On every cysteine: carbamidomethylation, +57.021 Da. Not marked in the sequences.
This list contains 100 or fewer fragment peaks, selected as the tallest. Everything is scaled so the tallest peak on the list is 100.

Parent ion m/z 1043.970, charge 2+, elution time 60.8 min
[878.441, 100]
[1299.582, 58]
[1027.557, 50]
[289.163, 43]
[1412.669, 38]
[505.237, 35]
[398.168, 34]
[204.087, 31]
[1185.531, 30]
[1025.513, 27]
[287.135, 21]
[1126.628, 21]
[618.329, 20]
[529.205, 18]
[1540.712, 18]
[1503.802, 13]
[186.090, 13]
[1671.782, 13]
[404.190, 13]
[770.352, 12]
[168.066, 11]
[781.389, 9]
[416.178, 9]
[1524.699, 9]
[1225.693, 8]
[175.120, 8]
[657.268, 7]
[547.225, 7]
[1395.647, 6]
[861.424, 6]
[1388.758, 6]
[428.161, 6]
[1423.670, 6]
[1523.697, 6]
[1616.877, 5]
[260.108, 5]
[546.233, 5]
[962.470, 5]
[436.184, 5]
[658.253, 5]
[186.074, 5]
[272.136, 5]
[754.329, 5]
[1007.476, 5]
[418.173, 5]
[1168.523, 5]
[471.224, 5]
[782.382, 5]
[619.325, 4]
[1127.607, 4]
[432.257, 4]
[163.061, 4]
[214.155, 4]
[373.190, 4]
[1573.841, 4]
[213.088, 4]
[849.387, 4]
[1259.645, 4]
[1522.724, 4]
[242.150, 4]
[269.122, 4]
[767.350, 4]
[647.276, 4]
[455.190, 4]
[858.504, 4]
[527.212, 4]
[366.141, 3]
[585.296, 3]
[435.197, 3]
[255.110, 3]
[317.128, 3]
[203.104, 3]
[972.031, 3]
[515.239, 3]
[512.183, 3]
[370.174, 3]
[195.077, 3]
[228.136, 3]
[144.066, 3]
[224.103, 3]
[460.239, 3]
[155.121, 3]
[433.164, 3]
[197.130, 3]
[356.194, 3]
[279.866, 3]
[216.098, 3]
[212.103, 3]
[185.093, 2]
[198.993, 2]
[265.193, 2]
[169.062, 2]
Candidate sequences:
1. ETGQMQLNCFPYLTDNR	99%
Mods: only the fixed ones
Bond coverage: 13 of 16
Ions assigned: 175.12 y1+ +R, 289.16 y2+ +N, 404.19 y3+ +D, 505.24 y4+ +T, 618.33 y5+ +L, 781.39 y6+ +Y, 878.44 y7+ +P, 1025.51 y8+ +F, 1185.53 y9+ +C, 1299.58 y10+ +N, 1412.67 y11+ +L, 1540.71 y12+ +Q, 1671.78 y13+ +M, 416.18 b4+, 547.23 b5+ +M, 272.14 y2-NH3+, 861.42 y7-NH3+, 1168.52 y9-NH3+, 1395.65 y11-NH3+, 1522.72 y12-H2O+, 1523.70 y12-NH3+, 213.09 b2-H2O+, 398.17 b4-H2O+, 529.21 b5-H2O+, 657.27 b6-H2O+, 658.25 b6-NH3+, 770.35 b7-H2O+, 203.10 a2+, 186.09 GQ internal, 214.16 QL-CO internal, 228.14 LN internal, 242.15 QL internal, 260.11 QM internal, 287.14 TGQ internal, 317.13 GQM internal, 356.19 QLN internal, 373.19 MQL internal, 1524.70 y12-NH3+ M+1

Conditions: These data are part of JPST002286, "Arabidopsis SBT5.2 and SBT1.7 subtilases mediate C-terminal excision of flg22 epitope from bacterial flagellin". Sample conditions: organism: Arabidopsis thaliana; strain: Columbia; material: submerged culture medium; genotype: wild type; medium: B5 liquid medium with 1% sucrose; extract: Lys-C/trypsin digest. For digestion, trypsin was used. Instrument: Q Exactive; fragmentation: HCD.